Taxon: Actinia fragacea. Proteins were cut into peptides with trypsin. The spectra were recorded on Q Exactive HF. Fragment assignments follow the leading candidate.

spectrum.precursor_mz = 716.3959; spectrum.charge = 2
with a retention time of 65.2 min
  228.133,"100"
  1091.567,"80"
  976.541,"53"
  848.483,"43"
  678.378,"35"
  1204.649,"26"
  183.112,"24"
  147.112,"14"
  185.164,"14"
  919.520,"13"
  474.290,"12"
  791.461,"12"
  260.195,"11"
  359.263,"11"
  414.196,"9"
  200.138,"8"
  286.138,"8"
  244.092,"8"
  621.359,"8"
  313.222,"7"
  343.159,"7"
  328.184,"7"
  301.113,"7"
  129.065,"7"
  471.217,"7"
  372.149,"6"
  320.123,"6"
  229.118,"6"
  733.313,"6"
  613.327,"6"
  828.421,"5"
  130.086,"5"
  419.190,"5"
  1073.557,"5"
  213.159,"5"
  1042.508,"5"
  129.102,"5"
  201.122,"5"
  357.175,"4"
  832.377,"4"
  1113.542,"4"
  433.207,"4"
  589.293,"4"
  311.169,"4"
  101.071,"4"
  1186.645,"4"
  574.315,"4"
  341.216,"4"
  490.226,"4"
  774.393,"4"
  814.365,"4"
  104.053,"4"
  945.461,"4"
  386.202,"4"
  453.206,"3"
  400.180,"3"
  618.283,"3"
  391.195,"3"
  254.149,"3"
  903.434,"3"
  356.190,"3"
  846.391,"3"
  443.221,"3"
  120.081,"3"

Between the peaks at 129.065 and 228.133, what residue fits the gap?
That is a gap of 99.068, so it matches valine (V) (residue mass 99.068).

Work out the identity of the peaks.
147.112 [y1] | 260.195 [y2] | 359.263 [y3] | 474.290 [y4] | 621.359 [y5] | 678.378 [y6] | 791.461 [y7] | 848.483 [y8] | 919.520 [y9] | 976.541 [y10] | 1091.567 [y11] | 1204.649 [y12] | 129.065 [b2] | 228.133 [b3] | 341.216 [b4] | 129.102 [y1-H2O] | 130.086 [y1-NH3] | 1073.557 [y11-H2O] | 1186.645 [y12-H2O] | 101.071 [a2] | 200.138 [a3] | 313.222 [a4] | 185.164 [int(VI-CO)] | 201.122 [int(ID-CO)] | 213.159 [int(VI)] | 229.118 [int(ID)] | 244.092 [int(DGA)] | 286.138 [int(IDG)] | 301.113 [int(DGAG)] | 320.123 [int(GFD)] | 328.184 [int(VID)] | 357.175 [int(IDGA)] | 419.190 [int(GFDV)] | 433.207 [int(LGFD)] | 120.081 [immonium F]

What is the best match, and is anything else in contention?
  GAVIDGAGLGFDVLK	99%

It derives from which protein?
DELTA-actitoxin-Afr1a (B9W5G6), residues 6 to 20; number of other genes with the same peptide: 1.

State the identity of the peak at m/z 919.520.
The peak at m/z 919.520 comes from y9, that is, the last 9 residues (AGLGFDVLK), charge 1+.

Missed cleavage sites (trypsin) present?
The peptide contains none.